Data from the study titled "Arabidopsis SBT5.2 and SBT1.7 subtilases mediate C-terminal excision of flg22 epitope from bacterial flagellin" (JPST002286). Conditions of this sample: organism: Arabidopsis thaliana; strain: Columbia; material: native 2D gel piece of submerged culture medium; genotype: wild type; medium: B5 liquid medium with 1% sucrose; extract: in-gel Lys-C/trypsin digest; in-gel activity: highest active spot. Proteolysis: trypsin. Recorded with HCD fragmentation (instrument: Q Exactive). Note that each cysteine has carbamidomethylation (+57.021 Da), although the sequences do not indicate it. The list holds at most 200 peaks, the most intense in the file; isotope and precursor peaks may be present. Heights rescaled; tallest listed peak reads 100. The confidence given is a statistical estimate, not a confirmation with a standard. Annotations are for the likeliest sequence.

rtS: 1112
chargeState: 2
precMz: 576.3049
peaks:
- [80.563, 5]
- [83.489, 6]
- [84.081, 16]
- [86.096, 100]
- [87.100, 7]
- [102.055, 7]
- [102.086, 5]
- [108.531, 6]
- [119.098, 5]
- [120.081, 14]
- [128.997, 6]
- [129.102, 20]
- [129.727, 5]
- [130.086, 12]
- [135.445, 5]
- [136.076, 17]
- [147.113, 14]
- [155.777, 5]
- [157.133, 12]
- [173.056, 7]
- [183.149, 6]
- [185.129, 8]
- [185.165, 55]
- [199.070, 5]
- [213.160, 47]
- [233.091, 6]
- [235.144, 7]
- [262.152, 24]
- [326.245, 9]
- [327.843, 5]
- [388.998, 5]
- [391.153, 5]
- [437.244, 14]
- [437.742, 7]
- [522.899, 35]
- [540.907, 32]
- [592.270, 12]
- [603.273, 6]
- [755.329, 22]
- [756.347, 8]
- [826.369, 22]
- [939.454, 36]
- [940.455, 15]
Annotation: y2 = 262.152 | y5 = 592.270 | y6 = 755.329 | y7 = 826.369 | y8 = 939.454 | b2 = 213.160 | b3 = 326.245 | a2 = 185.165 | int LA-CO = 157.133 | int LA = 185.129 | imm(L/I) = 86.096 | imm(Y) = 136.076 | imm(L/I) M+1 = 87.100 | y8 M+1 = 940.455
Peptide call: LVLAYNTDSR
Match probability: 0.99
PTMs: none
Chemical formula: C50H82N14O17
Monoisotopic mass: 1150.5982 Da
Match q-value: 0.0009
Precursor neutral mass: 1150.595 Da
Residues whose order the peaks leave open: L1-V2, N6-D8, S9-R10